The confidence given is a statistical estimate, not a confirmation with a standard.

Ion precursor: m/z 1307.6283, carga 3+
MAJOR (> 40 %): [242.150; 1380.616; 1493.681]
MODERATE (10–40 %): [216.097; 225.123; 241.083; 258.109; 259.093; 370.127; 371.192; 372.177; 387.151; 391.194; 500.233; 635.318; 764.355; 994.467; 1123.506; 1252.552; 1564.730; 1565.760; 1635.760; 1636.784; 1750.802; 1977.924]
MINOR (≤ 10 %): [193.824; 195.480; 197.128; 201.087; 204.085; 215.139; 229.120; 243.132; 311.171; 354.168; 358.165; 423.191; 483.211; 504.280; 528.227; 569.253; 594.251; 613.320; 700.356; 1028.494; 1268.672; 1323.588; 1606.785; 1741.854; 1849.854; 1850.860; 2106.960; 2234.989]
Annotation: 391.194: y3; 504.280: y4; 635.318: y5; 764.355: y6; 994.467: y8; 1123.506: y9; 1252.552: y10; 1323.588: y11; 1380.616: y12; 1493.681: y13; 1564.730: y14; 1635.760: y15; 1750.802: y16; 1849.854: y17; 1977.924: y18; 2106.960: y19; 242.150: b2; 371.192: b3; 500.233: b4; 613.320: b5; 700.356: b6; 1028.494: b9; 225.123: b2-NH3; 354.168: b3-NH3; 483.211: b4-NH3; 197.128: int. TI-H2O; 201.087: int. AE; 215.139: int. TI; 216.097: int. SQ; 229.120: int. ID; 241.083: int. EE-H2O; 243.132: int. EL; 258.109: int. QE; 259.093: int. EE; 372.177: int. EEL; 387.151: int. QEE; 1850.860: y17 M+1
First choice: LQEELSQAESTIDELKEQVDAALGAEEMVEMLTDR
ID confidence: confident, 99%
Theoretical neutral mass: 3919.8555 Da; Mass error: +1.9 ppm; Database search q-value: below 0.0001; Protein match: Dynactin subunit 1 (DCTN1, A0ABI7YC85); Protein positions: 412-446; Species: Felis catus; Measured neutral mass: 3919.863 Da; Residues whose order the peaks leave open: L1-Q2, Q7-E9, S10-K16, M28-V29, T33-R35

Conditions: Sample source (organism): Felis catus. Experimental condition: material: brain tissue; health: healthy. Digested with trypsin. The mass spectrometer used was Q Exactive HF, with HCD as the fragmentation method.